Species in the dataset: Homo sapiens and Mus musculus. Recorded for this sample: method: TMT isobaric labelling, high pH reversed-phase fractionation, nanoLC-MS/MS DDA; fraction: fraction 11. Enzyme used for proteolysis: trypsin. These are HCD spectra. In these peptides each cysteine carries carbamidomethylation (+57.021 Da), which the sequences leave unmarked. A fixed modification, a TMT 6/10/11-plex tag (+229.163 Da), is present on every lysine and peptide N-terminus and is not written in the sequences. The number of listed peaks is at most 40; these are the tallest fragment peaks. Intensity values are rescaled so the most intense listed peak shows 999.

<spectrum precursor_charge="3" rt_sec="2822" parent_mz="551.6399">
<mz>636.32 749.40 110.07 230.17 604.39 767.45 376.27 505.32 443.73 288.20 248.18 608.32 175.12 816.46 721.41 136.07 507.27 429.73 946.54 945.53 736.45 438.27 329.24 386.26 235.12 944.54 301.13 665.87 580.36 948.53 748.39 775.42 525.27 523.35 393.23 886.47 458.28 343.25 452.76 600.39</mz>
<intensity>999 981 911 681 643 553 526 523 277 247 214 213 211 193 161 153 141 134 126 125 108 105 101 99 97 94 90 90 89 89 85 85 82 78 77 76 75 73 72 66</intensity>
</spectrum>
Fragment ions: 110.07 imm(H); 136.07 imm(Y); 230.17 cleaved tag; 301.13 internal HY; 376.27 y1+; 393.23 b1+; 443.73 b5++; 452.76 y5++; 505.32 y2+; 507.27 b2+; 525.27 b6++; 604.39 y3+; 608.32 a3+; 636.32 b3+; 721.41 a4+; 749.40 b4+; 767.45 y4+; 886.47 b5+
Peptide call: YNELHYVEK (high, 99%)
PTMs: only the fixed ones | Error: +0.2 ppm | Backbone bonds with an ion: 8 of 8 | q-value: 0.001 | Cleavage: one end was not made by the enzyme | Order not shown by the fragments: none